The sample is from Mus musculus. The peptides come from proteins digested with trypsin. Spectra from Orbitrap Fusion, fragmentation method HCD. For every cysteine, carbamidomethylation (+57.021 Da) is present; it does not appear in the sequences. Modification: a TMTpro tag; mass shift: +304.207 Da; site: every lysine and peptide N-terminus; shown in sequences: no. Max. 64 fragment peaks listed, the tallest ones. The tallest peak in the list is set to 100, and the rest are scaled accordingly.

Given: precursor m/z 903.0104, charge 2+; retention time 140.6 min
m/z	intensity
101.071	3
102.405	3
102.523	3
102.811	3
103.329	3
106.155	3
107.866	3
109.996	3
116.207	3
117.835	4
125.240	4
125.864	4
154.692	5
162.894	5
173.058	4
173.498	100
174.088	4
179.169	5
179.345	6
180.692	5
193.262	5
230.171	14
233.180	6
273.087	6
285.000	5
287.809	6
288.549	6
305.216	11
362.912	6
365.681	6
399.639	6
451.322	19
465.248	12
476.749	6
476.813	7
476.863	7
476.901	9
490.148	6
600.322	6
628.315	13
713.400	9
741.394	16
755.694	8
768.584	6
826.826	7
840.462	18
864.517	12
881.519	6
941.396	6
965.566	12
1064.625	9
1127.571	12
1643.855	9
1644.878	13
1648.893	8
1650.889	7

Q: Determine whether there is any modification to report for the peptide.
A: No, none to report.

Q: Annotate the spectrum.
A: 451.322 = y1+ +K; 864.517 = y5+; 965.566 = y6+ +T; 1064.625 = y7+ +V; 465.248 = b1+ +C; 628.315 = b2+ +Y; 741.394 = b3+ +L; 840.462 = b4+ +V; 1127.571 = b7+ +TGE; 600.322 = a2+; 713.400 = a3+; 101.071 = imm(Q); 305.216 = tag ion

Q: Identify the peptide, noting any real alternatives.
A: CYLVTGEVQK (0.99)

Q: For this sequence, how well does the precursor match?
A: The deviation from the calculated m/z of 903.0098 is +0.7 ppm.